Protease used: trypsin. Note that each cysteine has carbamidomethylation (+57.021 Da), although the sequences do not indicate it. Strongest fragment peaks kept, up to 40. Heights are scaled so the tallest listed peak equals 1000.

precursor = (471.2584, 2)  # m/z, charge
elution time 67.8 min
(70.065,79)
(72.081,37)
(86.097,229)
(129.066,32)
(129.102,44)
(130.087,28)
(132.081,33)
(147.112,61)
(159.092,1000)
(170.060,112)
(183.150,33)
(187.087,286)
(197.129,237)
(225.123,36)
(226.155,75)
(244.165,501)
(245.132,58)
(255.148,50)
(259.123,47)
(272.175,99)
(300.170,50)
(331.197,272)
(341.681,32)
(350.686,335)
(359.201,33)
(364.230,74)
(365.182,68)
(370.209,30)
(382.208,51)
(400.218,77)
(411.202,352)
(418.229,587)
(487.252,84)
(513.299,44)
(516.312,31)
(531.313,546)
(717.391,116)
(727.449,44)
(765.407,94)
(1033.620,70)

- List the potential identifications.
    [Gln->pyro-Glu]-QIWLSSPK (0.99)

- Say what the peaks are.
  imm(P) = 70.065 | imm(L/I) = 86.097 | y1-18 = 129.102 | y1-17 = 130.087 | y1 = 147.112 | imm(W) = 159.092 | a2 = 197.129 | b2 = 225.123 | y2-18 = 226.155 | y2 = 244.165 | int. IW-28 = 272.175 | int. IW = 300.170 | y3 = 331.197 | y6-17^2 = 350.686 | y6^2 = 359.201 | y4-18 = 400.218 | b3 = 411.202 | y4 = 418.229 | y5-18 = 513.299 | y5 = 531.313 | y6 = 717.391

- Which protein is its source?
  ferroxidase (SMACR_08169, A0A8S8ZNX5), residues 139 to 146.

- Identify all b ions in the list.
  b2 and b3.